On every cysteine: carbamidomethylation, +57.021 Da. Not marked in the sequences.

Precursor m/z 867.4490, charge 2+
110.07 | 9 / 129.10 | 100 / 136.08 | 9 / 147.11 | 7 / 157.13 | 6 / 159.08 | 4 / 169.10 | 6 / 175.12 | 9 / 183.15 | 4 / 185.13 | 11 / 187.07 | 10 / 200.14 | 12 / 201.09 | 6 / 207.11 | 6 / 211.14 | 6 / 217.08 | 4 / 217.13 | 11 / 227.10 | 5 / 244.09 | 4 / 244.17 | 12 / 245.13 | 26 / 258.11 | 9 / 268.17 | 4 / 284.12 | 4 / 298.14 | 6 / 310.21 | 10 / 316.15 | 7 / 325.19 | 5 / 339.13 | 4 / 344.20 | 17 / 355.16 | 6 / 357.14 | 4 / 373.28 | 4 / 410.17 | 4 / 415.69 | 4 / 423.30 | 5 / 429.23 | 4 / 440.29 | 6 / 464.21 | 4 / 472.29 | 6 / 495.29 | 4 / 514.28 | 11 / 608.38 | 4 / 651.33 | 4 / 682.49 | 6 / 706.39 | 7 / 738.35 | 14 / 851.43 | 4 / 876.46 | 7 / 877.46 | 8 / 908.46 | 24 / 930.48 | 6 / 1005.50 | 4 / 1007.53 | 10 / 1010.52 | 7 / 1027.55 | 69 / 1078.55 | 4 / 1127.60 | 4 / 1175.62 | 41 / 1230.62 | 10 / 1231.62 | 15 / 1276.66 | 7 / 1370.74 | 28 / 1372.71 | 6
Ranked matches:
1. IAEGSTPAVGISASNFGR 99%
Elemental formula: C74H120N22O26
Theoretical neutral mass: 1732.8744 Da
Matched intensity: 20%
Cleavages seen: 10 of 17
Source protein: Protein phosphatase 2C isoform beta (NCU00434, Q7RXS5)
Neutral mass: 1732.883 Da
Assignments:
110.07 | 9 ? / 129.10 | 100 ? / 136.08 | 9 ? / 147.11 | 7 ? / 157.13 | 6 a2+ / 159.08 | 4 ? / 169.10 | 6 ? / 175.12 | 9 y1+ / 183.15 | 4 ? / 185.13 | 11 b2+ / 187.07 | 10 ? / 200.14 | 12 ? / 201.09 | 6 ? / 207.11 | 6 ? / 211.14 | 6 ? / 217.08 | 4 ? / 217.13 | 11 ? / 227.10 | 5 ? / 244.09 | 4 ? / 244.17 | 12 ? / 245.13 | 26 ? / 258.11 | 9 ? / 268.17 | 4 ? / 284.12 | 4 ? / 298.14 | 6 ? / 310.21 | 10 ? / 316.15 | 7 ? / 325.19 | 5 ? / 339.13 | 4 ? / 344.20 | 17 ? / 355.16 | 6 ? / 357.14 | 4 ? / 373.28 | 4 ? / 410.17 | 4 ? / 415.69 | 4 ? / 423.30 | 5 ? / 429.23 | 4 ? / 440.29 | 6 ? / 464.21 | 4 ? / 472.29 | 6 ? / 495.29 | 4 ? / 514.28 | 11 ? / 608.38 | 4 ? / 651.33 | 4 y6+ / 682.49 | 6 ? / 706.39 | 7 ? / 738.35 | 14 y7+ / 851.43 | 4 y8+ / 876.46 | 7 ? / 877.46 | 8 ? / 908.46 | 24 y9+ / 930.48 | 6 ? / 1005.50 | 4 ? / 1007.53 | 10 y10+ / 1010.52 | 7 ? / 1027.55 | 69 ? / 1078.55 | 4 y11+ / 1127.60 | 4 ? / 1175.62 | 41 y12+ / 1230.62 | 10 ? / 1231.62 | 15 ? / 1276.66 | 7 y13+ / 1370.74 | 28 ? / 1372.71 | 6 ?

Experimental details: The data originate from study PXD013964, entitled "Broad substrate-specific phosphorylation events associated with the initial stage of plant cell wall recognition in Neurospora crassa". organism=Neurospora crassa. Sample conditions: strain: FGSC 2489; genotype: wild type; medium: Vogel's salts, pre-grown on 2% sucrose; treatment: cellobiose; dose: 0.5%; time: 2 minute. The proteins were cleaved with trypsin. The data come from Q Exactive.